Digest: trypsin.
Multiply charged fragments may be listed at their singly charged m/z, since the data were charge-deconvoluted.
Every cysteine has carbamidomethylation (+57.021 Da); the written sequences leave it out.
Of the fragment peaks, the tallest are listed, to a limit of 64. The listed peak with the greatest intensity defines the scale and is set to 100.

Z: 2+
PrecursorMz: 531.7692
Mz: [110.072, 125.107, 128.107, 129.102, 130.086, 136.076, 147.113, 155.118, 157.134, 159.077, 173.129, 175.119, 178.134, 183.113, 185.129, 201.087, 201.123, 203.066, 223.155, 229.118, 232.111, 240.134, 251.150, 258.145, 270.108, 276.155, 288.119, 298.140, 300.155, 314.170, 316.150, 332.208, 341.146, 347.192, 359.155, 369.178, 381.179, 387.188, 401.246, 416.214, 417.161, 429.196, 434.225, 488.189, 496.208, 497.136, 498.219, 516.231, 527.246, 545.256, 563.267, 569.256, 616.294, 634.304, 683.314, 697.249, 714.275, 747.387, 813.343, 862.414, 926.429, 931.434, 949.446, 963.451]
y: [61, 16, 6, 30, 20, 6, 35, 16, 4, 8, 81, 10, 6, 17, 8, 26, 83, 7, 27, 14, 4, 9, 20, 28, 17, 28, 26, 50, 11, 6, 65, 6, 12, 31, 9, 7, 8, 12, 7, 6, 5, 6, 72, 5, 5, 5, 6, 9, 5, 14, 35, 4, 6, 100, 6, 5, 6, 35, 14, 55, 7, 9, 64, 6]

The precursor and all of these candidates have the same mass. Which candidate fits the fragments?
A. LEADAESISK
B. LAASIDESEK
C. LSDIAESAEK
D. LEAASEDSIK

Answer: C

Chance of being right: 99%
Assigned peaks:
m/z 634.30: y6+
m/z 201.12: b2+
m/z 173.13: a2+
m/z 434.23: y4+
m/z 316.15: b3+
m/z 949.45: y9+
m/z 862.41: y8+
m/z 298.14: b3-H2O+
m/z 563.27: y5+
m/z 747.39: y7+
m/z 147.11: y1+
m/z 347.19: y3+
m/z 129.10: y1-H2O+
m/z 258.15: y2-H2O+
m/z 276.16: y2+
m/z 288.12: AES internal
m/z 201.09: AE internal
m/z 130.09: y1-NH3+
m/z 270.11: AES-H2O internal
m/z 183.11: b2-H2O+
m/z 545.26: y5-H2O+
m/z 229.12: DI internal
m/z 387.19: SDIA internal
m/z 300.16: DIA internal
m/z 931.43: y9-H2O+
m/z 359.16: AESA internal
m/z 185.13: IA internal
m/z 159.08: SA internal
m/z 203.07: SD internal
m/z 429.20: DIAE internal
m/z 416.21: y4-H2O+
m/z 314.17: IAE internal
m/z 616.29: y6-H2O+
m/z 417.16: ESAE internal
m/z 157.13: IA-CO internal